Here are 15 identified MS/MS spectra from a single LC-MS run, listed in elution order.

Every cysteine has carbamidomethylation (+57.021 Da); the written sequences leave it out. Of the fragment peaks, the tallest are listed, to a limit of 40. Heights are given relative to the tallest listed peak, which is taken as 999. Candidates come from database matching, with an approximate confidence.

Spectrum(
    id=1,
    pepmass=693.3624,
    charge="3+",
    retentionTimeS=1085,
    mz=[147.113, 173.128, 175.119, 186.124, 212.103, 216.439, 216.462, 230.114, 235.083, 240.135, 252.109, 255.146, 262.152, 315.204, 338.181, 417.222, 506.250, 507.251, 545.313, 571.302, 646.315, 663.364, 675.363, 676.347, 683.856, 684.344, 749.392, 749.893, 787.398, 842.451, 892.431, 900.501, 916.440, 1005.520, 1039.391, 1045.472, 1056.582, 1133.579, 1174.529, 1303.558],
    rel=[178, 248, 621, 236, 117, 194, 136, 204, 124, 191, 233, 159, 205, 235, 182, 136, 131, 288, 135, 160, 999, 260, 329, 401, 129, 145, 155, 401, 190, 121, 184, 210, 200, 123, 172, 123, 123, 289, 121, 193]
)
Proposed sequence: GATYGKPTNEGVNQLKNQR via the M+3 peak 85%; something else 15%
Calculated monoisotopic mass: 2074.0556 Da; Bonds covered: 7 of 18; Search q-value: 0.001; Protein match: Ribosomal protein L15 (EmuJ_000252800, A0A087W238); Protein positions: 78-96; Precursor neutral mass: 2077.065 Da (M+3 peak)
Peak identities: 175.119 = y1 | 749.893 = y13^2 M+1 | 900.501 = y7 | 230.114 = b3 | 749.392 = y13^2 | 417.222 = y3 | 545.313 = y4 | 1056.582 = y9 | 212.103 = b3-18

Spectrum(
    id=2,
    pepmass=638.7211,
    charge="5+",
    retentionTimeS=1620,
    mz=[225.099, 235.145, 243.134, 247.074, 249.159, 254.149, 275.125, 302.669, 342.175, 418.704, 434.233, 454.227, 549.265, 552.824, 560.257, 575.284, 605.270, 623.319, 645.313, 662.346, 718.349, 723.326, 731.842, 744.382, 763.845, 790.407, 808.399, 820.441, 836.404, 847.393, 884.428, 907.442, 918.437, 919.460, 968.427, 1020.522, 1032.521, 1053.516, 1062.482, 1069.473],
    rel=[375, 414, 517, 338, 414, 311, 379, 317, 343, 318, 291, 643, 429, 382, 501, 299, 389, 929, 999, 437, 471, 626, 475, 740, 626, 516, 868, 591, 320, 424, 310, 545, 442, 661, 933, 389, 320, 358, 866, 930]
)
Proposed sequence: ALADHHVYLEGTLLKPNM(ox)VTCGQSCTKK via the M+2 peak 90%
Calculated monoisotopic mass: 3186.5624 Da; Bonds covered: 11 of 27; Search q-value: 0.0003; Precursor neutral mass: 3188.569 Da (M+2 peak)
Peak identities: 645.313 = b6 | 968.427 = y8 | 1069.473 = y9 | 623.319 = y5 | 808.399 = y7 | 744.382 = b7 | 454.227 = b8^2 | 763.845 = y13^2 | 907.442 = b8 | 243.134 = int LE | 731.842 = y13-64^2 | 1020.522 = b9 | 275.125 = int HH | 884.428 = y15^2 | 575.284 = b10^2

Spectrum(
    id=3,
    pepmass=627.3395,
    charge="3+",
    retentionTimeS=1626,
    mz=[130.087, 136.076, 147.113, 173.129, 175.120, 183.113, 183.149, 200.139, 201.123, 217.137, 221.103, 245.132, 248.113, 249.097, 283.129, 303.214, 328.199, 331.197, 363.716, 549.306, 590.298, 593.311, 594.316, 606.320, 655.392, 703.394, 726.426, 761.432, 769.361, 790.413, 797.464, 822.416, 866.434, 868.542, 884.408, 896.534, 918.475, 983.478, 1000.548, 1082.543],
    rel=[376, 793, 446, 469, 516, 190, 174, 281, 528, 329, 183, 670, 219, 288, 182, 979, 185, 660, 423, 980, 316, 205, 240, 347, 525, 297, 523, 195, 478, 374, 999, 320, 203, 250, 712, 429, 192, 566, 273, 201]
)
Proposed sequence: RGITINAAVVDYSTDKR via the M+1 peak 99%
Calculated monoisotopic mass: 1877.9959 Da; Bonds covered: 8 of 16; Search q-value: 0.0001; Protein match: Elongation factor Tu (EmuJ_000102600, A0A087VY79); Protein positions: 97-113; Precursor neutral mass: 1878.997 Da (M+1 peak)
Peak identities: 797.464 = b8 | 303.214 = y2 | 136.076 = Imm-Y | 884.408 = y7 | 983.478 = y8 | 655.392 = b6 | 726.426 = b7 | 175.120 = y1 | 896.534 = b9 | 363.716 = b7^2 | 606.320 = y5 | 868.542 = a9 | 1082.543 = y9 | 328.199 = b6^2

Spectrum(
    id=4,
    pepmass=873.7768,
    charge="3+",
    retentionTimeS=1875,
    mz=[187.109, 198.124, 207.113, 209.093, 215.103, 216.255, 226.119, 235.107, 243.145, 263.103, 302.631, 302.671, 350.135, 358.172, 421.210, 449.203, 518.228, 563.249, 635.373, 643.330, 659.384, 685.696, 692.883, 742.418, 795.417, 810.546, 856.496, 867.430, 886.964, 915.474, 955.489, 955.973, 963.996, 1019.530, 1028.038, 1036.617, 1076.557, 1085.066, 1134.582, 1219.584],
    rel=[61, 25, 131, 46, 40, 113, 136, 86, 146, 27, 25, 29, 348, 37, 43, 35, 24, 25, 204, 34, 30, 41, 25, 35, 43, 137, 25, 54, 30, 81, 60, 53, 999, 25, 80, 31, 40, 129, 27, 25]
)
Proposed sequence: SFDVNKPGCEVDQLRGGVAGGSVLR via the M+2 peak 90%
Calculated monoisotopic mass: 2616.3078 Da; Bonds covered: 11 of 24; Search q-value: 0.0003; Protein match: protein-synthesizing GTPase (EmuJ_000490900, A0A068XYW2); Protein positions: 253-277; Precursor neutral mass: 2618.309 Da (M+2 peak)
Peak identities: 963.996 = y19^2 | 350.135 = b3 | 635.373 = y13^2 | 243.145 = int NK | 207.113 = a2 | 1085.066 = y21^2 | 235.107 = b2 | 915.474 = y18^2 | 1028.038 = y20^2 | 187.109 = int SV | 955.489 = y19-17^2 | 867.430 = precursor-17^3 | 421.210 = a4 | 215.103 = int DV | 1076.557 = y21-17^2 | 449.203 = b4 | 742.418 = y15^2 | 886.964 = y17^2 | 659.384 = y7 | 263.103 = int FD | 1134.582 = y22^2 | 1019.530 = y20-17^2 | 692.883 = y14^2 | 563.249 = b5

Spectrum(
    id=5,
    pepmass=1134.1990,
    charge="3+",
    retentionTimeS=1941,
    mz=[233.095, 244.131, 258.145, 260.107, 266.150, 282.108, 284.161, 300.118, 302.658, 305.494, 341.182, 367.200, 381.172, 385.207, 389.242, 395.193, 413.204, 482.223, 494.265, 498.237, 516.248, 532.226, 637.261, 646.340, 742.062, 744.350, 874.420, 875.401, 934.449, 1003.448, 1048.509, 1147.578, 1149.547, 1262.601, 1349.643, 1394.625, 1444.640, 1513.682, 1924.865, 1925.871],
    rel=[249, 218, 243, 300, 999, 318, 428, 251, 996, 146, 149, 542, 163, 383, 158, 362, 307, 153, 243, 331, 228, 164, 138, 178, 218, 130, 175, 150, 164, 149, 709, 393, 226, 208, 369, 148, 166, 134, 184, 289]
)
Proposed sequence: IDPSVTMMQVEDKPDVTYSDVGGCKEQIEK via the M+2 peak 90%
Calculated monoisotopic mass: 3397.5728 Da; Bonds covered: 12 of 29; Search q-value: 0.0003; Protein match: 26S proteasome regulatory subunit 7 (EmuJ_000119000, A0A087VYW8); Protein positions: 156-185; Precursor neutral mass: 3399.575 Da (M+2 peak)
Peak identities: 266.150 = int PSV-18 | 1048.509 = y9 | 284.161 = int PSV | 1147.578 = y10 | 385.207 = a4 | 1349.643 = y12 | 395.193 = b4-18 | 282.108 = int DPS-18 | 413.204 = b4 | 1925.871 = y17 M+1 | 300.118 = int DPS | 494.265 = b5-18 | 258.145 = y2-18 | 516.248 = y9-17^2 | 1262.601 = y11 | 1924.865 = y17 | 646.340 = y5 | 934.449 = y7 | 389.242 = y3 | 875.401 = b8 | 341.182 = int DKP | 1003.448 = b9 | 744.350 = b7

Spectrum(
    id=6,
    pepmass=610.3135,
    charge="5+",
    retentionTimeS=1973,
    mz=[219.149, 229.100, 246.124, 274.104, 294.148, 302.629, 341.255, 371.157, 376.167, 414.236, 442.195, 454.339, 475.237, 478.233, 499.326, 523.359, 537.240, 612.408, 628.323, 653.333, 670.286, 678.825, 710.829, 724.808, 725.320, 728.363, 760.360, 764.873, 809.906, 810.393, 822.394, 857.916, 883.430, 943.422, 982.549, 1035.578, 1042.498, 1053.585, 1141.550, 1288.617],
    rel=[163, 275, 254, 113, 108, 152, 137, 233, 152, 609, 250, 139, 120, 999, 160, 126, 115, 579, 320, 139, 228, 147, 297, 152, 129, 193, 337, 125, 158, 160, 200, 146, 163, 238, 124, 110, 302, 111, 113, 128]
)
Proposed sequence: KVIISAPSADAPMFVVGVNHEKYDPSM(ox)K via the M+1 peak 90%
Calculated monoisotopic mass: 3045.5304 Da; Bonds covered: 11 of 27; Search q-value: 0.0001; Protein match: Glyceraldehyde-3-phosphate dehydrogenase (EmuJ_000254600, A0A087W2E9); Protein positions: 117-144; Precursor neutral mass: 3046.531 Da (M+1 peak)
Peak identities: 478.233 = y4 | 414.236 = y4-64 | 612.408 = b6 | 760.360 = y13^2 | 710.829 = y12^2 | 229.100 = int PM | 442.195 = int PSADA | 371.157 = int PSAD | 728.363 = y13-64^2 | 883.430 = y15^2 | 809.906 = y14^2 | 376.167 = int PMF | 454.339 = b4 | 341.255 = b3 | 523.359 = b5-18 | 982.549 = b10 | 475.237 = int PMFV | 274.104 = int SAD | 1053.585 = b11 | 1035.578 = b11-18 | 294.148 = y2

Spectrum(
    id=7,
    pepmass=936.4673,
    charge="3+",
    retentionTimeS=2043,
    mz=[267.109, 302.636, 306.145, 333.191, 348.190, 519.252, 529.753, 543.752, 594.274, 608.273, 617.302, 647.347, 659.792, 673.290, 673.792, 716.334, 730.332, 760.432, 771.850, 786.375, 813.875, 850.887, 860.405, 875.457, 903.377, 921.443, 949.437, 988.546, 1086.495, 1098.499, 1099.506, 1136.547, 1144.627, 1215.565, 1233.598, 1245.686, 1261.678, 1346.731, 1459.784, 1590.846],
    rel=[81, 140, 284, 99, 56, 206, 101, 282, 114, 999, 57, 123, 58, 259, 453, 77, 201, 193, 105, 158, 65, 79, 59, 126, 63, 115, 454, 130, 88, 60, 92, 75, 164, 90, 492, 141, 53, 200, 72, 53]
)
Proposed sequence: TREGNDLYHEMITTGVIDLKGNNSK via the M+2 peak 99%
Calculated monoisotopic mass: 2804.3763 Da; Bonds covered: 15 of 24; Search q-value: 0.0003; Protein match: ATP synthase subunit beta (EmuJ_000752000, A0A068YCF1); Protein positions: 232-256; Precursor neutral mass: 2806.380 Da (M+2 peak)
Peak identities: 608.273 = b10^2 | 949.437 = b8 | 673.792 = b11^2 | 543.752 = b9^2 | 673.290 = b6 | 519.252 = y5 | 730.332 = b12^2 | 1346.731 = y13 | 760.432 = y7 | 1144.627 = y11 | 786.375 = b7 | 1245.686 = y12 | 988.546 = y9 | 875.457 = y8 | 647.347 = y6 | 921.443 = a8 | 771.850 = b13-18^2 | 1086.495 = b9 | 267.109 = int HE | 850.887 = b15-18^2 | 348.190 = y3 | 1590.846 = y15

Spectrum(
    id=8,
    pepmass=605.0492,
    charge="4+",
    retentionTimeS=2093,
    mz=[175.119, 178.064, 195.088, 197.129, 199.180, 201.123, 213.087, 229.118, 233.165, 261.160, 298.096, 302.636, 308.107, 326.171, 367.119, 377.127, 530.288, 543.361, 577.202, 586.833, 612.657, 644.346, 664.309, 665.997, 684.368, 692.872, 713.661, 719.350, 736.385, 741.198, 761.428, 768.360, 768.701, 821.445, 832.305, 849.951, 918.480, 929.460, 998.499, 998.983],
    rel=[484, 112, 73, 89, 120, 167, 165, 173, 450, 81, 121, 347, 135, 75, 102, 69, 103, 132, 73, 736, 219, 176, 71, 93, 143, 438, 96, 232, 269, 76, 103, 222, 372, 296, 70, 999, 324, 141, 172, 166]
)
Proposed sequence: IFCCHGGLSPDLLNMEQIRR via the M+1 peak 99%
Calculated monoisotopic mass: 2415.1610 Da; Bonds covered: 12 of 19; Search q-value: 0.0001; Protein match: Serine/threonine-protein phosphatase (EmuJ_000779500, A0A068YD17); Protein positions: 169-188; Precursor neutral mass: 2416.168 Da (M+1 peak)
Peak identities: 849.951 = y15^2 | 586.833 = y9^2 | 175.119 = y1 | 233.165 = a2 | 692.872 = y11^2 | 768.701 = y19^3 M+1 | 918.480 = y16^2 | 821.445 = y14^2 | 736.385 = y12^2 | 719.350 = y18^3 | 768.360 = y19^3 | 612.657 = y16^3 | 644.346 = y10^2 | 229.118 = int DL | 998.499 = y17^2 | 201.123 = int LS | 213.087 = int PD | 929.460 = y7-17 | 308.107 = int FC | 298.096 = int CH | 530.288 = y8^2 | 665.997 = y17^3 | 261.160 = b2 | 326.171 = int PDL | 195.088 = int HG

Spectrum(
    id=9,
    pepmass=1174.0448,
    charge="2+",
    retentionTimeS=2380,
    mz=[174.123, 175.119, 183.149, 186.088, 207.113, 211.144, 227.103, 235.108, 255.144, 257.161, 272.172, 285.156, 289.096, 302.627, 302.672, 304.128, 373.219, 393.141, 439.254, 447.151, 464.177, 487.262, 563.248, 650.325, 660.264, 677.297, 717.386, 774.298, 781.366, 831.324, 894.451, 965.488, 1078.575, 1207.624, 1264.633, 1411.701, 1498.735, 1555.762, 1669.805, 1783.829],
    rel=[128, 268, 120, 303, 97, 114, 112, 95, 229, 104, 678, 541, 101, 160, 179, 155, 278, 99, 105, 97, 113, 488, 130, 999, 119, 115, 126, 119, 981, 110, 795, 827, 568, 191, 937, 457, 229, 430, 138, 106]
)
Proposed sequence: VGQYDNNGSFGELALMYNTPR via the M+1 peak 99%
Calculated monoisotopic mass: 2345.0746 Da; Bonds covered: 17 of 20; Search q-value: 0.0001; Protein match: cAMP-dependent protein kinase type II regulatory subunit (EmuJ_000775600, A0A068Y6M8); Protein positions: 166-186; Precursor neutral mass: 2346.075 Da (M+1 peak)
Peak identities: 650.325 = y5 | 781.366 = y6 | 1264.633 = y11 | 965.488 = y8 | 894.451 = y7 | 272.172 = y2 | 1078.575 = y9 | 285.156 = b3 | 487.262 = y4 | 1411.701 = y12 | 1555.762 = y14 | 186.088 = int GQ | 373.219 = y3 | 175.119 = y1 | 255.144 = y2-17 | 1498.735 = y13 | 1207.624 = y10 | 1669.805 = y15 | 563.248 = b5 | 660.264 = b6-17 | 774.298 = b7-17 | 677.297 = b6 | 464.177 = int GQYD | 831.324 = b8-17 | 1783.829 = y16 | 257.161 = a3 | 393.141 = int YDN | 207.113 = int SF-28 | 235.108 = int SF

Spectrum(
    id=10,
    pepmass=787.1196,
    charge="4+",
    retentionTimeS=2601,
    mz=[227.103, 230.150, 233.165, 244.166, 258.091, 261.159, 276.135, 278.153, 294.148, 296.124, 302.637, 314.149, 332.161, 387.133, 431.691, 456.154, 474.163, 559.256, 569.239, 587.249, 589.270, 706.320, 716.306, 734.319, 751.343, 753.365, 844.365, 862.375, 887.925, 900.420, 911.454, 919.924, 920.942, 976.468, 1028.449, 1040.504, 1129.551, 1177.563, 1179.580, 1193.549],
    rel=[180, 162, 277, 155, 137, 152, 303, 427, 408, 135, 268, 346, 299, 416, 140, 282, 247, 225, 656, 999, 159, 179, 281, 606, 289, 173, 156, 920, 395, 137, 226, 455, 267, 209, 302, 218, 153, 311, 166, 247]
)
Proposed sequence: CPESLFQPSFLGM(ox)ESAGIHESTFNAIMK via the M+1 peak 90%
Calculated monoisotopic mass: 3143.4402 Da; Bonds covered: 13 of 27; Precursor neutral mass: 3144.449 Da (M+1 peak)
Peak identities: 587.249 = b5 | 862.375 = b7 | 569.239 = b5-18 | 734.319 = b6 | 919.924 = y17^2 | 278.153 = y2 | 387.133 = b3 | 887.925 = y17-64^2 | 314.149 = int PSF-18 | 1177.563 = y10 | 276.135 = int FQ | 1028.449 = b9-18 | 332.161 = int PSF | 456.154 = b4-18 | 716.306 = b6-18 | 233.165 = int LF-28 | 474.163 = b4 | 911.454 = y8 | 559.256 = a5 | 1040.504 = y9 | 976.468 = y18^2 | 227.103 = int PE | 706.320 = a6 | 753.365 = y14^2 | 844.365 = b7-18 | 261.159 = int LF | 258.091 = b2

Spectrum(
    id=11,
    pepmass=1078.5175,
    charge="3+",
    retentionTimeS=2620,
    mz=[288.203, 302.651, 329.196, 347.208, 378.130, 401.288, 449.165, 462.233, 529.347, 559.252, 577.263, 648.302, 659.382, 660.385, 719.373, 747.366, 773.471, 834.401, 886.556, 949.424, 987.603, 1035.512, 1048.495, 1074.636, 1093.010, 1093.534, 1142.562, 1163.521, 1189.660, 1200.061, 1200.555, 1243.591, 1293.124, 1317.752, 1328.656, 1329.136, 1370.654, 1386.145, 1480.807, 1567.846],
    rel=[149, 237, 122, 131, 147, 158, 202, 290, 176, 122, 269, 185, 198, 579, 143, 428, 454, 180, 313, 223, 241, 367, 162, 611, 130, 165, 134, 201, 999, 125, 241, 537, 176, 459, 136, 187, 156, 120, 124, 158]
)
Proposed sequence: KAFDDAVSDVDSANDDSYKDSTLIMQLLR via the M+1 peak 99%
Calculated monoisotopic mass: 3231.5242 Da; Bonds covered: 21 of 28; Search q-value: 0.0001; Protein match: 14-3-3 protein zeta:delta (EmuJ_001060100, A0A068YL65); Protein positions: 208-236; Precursor neutral mass: 3232.531 Da (M+1 peak)
Peak identities: 1189.660 = y10 | 1074.636 = y9 | 660.385 = y5 | 1243.591 = y22^2 | 1317.752 = y11 | 773.471 = y6 | 747.366 = b7 | 1035.512 = y18^2 | 886.556 = y7 | 462.233 = b4 | 577.263 = b5 | 987.603 = y8 | 1200.555 = y21^2 M+1 | 949.424 = b9 | 449.165 = int AFDD | 1163.521 = b11 | 659.382 = y11^2 | 648.302 = b6 | 834.401 = b8 | 529.347 = y4 | 1293.124 = y23^2 | 1048.495 = b10 | 1567.846 = y13 | 401.288 = y3 | 288.203 = y2 | 378.130 = int FDD | 719.373 = a7 | 1328.656 = y24^2 | 1142.562 = y20^2 | 347.208 = b3 | 1200.061 = y21^2 | 1480.807 = y12 | 329.196 = b3-18 | 559.252 = b5-18 | 1386.145 = y25^2

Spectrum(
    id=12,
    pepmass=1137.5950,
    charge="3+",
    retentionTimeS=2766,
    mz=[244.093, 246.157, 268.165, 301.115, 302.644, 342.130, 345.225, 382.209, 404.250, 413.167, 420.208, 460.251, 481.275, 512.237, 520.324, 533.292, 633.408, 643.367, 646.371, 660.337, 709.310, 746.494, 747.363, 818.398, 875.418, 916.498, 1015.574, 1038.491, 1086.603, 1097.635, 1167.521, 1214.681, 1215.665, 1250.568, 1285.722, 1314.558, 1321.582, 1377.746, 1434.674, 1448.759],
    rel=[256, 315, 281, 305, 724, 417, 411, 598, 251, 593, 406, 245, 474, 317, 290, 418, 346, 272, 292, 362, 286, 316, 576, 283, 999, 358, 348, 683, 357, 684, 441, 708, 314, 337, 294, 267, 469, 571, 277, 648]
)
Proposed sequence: ILGVHLLGPQAGELINEGVLAM(ox)EYGASAEDVAR via the M+2 peak 85%; something else 15%
Calculated monoisotopic mass: 3407.7395 Da; Bonds covered: 14 of 32; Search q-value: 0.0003; Protein match: Dihydrolipoyl dehydrogenase (EmuJ_000870200, A0A068Y997); Protein positions: 435-467; Precursor neutral mass: 3409.763 Da (M+2 peak)
Peak identities: 875.418 = y9 | 1038.491 = y10 | 747.363 = y7 | 1167.521 = y11 | 345.225 = y3 | 660.337 = y6 | 633.408 = b6 | 1250.568 = y12-64 | 746.494 = b7 | 246.157 = y2 | 301.115 = int NEG | 1285.722 = b13 | 520.324 = b5 | 818.398 = y8 | 268.165 = int LGP | 643.367 = b13^2 | 1314.558 = y12 | 460.251 = y4

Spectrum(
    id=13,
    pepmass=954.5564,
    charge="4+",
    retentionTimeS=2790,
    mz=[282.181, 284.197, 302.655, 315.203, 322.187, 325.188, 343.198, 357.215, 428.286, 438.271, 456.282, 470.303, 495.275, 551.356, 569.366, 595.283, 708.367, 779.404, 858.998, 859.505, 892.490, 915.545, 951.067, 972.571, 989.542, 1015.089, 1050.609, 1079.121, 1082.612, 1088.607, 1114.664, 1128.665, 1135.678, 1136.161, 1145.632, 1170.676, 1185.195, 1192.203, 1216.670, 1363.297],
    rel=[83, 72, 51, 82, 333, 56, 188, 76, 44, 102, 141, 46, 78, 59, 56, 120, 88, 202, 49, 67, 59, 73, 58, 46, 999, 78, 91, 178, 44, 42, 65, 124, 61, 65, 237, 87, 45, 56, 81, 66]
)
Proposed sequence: TAAVLLPTTTLLLHHRPPPAIAIAQAGVPIALGTDFR via the M+2 peak 90%
Calculated monoisotopic mass: 3812.1829 Da; Bonds covered: 12 of 36; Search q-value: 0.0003; Protein match: Probable imidazolonepropionase (EmuJ_001045500, A0A068YKP8); Protein positions: 308-344; Precursor neutral mass: 3814.196 Da (M+2 peak)
Peak identities: 989.542 = y9 | 322.187 = y2 | 1145.632 = y11 | 779.404 = y7 | 343.198 = b4 | 456.282 = b5 | 595.283 = y5 | 438.271 = b5-18 | 708.367 = y6 | 282.181 = int PAI | 315.203 = a4 | 1216.670 = y12 | 495.275 = y9^2 | 284.197 = int AVL | 1363.297 = b27^2 | 892.490 = y8 | 551.356 = b6-18 | 325.188 = b4-18 | 569.366 = b6 | 428.286 = a5 | 1088.607 = y10

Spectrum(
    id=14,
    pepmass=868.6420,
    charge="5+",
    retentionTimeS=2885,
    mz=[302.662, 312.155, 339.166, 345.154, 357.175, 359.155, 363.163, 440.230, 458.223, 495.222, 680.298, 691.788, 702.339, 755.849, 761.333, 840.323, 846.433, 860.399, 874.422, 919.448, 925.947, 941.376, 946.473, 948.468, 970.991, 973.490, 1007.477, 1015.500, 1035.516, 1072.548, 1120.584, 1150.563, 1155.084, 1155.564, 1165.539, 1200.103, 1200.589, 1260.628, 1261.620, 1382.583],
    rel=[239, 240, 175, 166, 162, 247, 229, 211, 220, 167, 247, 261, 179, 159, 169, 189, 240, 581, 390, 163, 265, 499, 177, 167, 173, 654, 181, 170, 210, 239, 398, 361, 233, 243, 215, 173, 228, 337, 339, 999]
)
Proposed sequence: VTEQVLSFVYKALADHHVYLEGTLLKPNMVTCGQSCTK via the M+2 peak 90%
Calculated monoisotopic mass: 4336.1694 Da; Bonds covered: 10 of 37; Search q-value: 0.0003; Precursor neutral mass: 4338.174 Da (M+2 peak)
Peak identities: 1382.583 = y12 | 860.399 = y15-17^2 | 941.376 = y8 | 1150.563 = y20^2 | 691.788 = y12^2 | 680.298 = y6 | 359.155 = int TEQ | 312.155 = b3-18 | 458.223 = b4 | 840.323 = y7 | 339.166 = int EQV-18 | 1200.103 = y21^2 | 495.222 = y4 | 919.448 = y16^2 | 357.175 = int EQV | 755.849 = y13^2

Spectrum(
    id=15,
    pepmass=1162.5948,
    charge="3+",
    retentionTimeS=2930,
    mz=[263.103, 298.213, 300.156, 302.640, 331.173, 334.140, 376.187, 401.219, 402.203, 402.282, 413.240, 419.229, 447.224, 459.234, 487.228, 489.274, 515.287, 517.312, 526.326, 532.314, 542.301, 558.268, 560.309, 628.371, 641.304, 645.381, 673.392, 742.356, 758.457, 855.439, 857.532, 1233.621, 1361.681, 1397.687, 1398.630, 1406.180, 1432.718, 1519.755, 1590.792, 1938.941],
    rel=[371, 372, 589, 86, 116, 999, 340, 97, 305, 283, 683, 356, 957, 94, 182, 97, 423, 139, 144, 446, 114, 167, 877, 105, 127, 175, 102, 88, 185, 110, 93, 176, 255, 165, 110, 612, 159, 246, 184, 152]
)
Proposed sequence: FDALLIPGGFGAATTLSNFASAGASCEVLQDVKR via the M+2 peak 90%
Calculated monoisotopic mass: 3482.7504 Da; Bonds covered: 15 of 33; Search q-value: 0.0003; Protein match: ES1 protein mitochondrial (EmuJ_000999800, A0A068YBX1); Protein positions: 115-148; Precursor neutral mass: 3484.763 Da (M+2 peak)
Peak identities: 334.140 = b3 | 447.224 = b4 | 560.309 = b5 | 413.240 = int DALL | 1406.180 = y28^2 | 300.156 = int DAL | 532.314 = a5 | 298.213 = int ALL | 263.103 = b2 | 419.229 = a4 | 402.282 = y3 | 1361.681 = y12 | 1519.755 = y14 | 758.457 = y6 | 1590.792 = y15 | 487.228 = int PGGFGA | 1233.621 = y10 | 1397.687 = y28-17^2 | 1432.718 = y13 | 1938.941 = y18 | 517.312 = y4 | 542.301 = b5-18 | 673.392 = b6 | 857.532 = y7

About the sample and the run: Species of origin: Echinococcus multilocularis. For digestion, trypsin was used. Fragmentation technique: HCD.